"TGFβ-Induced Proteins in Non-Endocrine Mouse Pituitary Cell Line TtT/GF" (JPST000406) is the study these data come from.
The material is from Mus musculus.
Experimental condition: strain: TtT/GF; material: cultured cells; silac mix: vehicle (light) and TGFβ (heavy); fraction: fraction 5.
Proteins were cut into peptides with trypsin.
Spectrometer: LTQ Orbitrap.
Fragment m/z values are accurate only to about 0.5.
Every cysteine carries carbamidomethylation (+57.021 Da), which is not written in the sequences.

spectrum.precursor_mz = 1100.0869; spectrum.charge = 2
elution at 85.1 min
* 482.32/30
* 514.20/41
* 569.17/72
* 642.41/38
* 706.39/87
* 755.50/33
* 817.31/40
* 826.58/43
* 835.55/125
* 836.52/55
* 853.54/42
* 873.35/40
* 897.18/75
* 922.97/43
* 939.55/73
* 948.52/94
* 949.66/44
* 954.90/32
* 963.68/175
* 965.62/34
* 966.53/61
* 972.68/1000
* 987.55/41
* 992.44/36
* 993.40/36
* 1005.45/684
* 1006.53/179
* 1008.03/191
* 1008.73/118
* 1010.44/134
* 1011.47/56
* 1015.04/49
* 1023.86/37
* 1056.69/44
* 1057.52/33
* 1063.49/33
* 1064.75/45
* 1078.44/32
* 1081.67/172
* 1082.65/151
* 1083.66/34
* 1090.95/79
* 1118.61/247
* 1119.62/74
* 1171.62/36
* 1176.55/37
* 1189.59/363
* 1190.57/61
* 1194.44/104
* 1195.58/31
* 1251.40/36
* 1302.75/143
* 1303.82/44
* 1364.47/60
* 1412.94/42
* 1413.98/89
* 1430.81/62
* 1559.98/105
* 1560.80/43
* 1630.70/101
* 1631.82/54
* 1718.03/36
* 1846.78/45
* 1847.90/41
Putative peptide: ALAPTWEQLALGLEHSETVK[+6.0201]
ID confidence: confident, 99%
Molecular formula: C93[13C]6H157N25O31 | Mass error: -3.9 ppm | Residues the ladder does not order: A1-L2, P4-W6, E17-K20
Annotation:
* 482.32/30 (y(4))
* 514.20/41 (none)
* 569.17/72 (y(5))
* 642.41/38 (none)
* 706.39/87 (y(6))
* 755.50/33 (none)
* 817.31/40 (y(7)-18)
* 826.58/43 (none)
* 835.55/125 (y(7))
* 836.52/55 (y(7) 13C)
* 853.54/42 (none)
* 873.35/40 (none)
* 897.18/75 (none)
* 922.97/43 (none)
* 939.55/73 (none)
* 948.52/94 (y(8))
* 949.66/44 (y(8) 13C)
* 954.90/32 (none)
* 963.68/175 (y(17)-18^2)
* 965.62/34 (none)
* 966.53/61 (none)
* 972.68/1000 (y(17)^2)
* 987.55/41 (y(9)-18)
* 992.44/36 (b(9)-18)
* 993.40/36 (none)
* 1005.45/684 (y(9))
* 1006.53/179 (y(9) 13C)
* 1008.03/191 (y(18)^2)
* 1008.73/118 (none)
* 1010.44/134 (b(9))
* 1011.47/56 (b(9) 13C)
* 1015.04/49 (none)
* 1023.86/37 (none)
* 1056.69/44 (none)
* 1057.52/33 (none)
* 1063.49/33 (b(10)-18)
* 1064.75/45 (none)
* 1078.44/32 (none)
* 1081.67/172 (b(10))
* 1082.65/151 (none)
* 1083.66/34 (none)
* 1090.95/79 (none)
* 1118.61/247 (y(10))
* 1119.62/74 (y(10) 13C)
* 1171.62/36 (y(11)-18)
* 1176.55/37 (b(11)-18)
* 1189.59/363 (y(11))
* 1190.57/61 (y(11) 13C)
* 1194.44/104 (b(11))
* 1195.58/31 (b(11) 13C)
* 1251.40/36 (none)
* 1302.75/143 (y(12))
* 1303.82/44 (y(12) 13C)
* 1364.47/60 (none)
* 1412.94/42 (none)
* 1413.98/89 (none)
* 1430.81/62 (y(13))
* 1559.98/105 (y(14))
* 1560.80/43 (y(14) 13C)
* 1630.70/101 (b(15))
* 1631.82/54 (b(15) 13C)
* 1718.03/36 (b(16))
* 1846.78/45 (none)
* 1847.90/41 (none)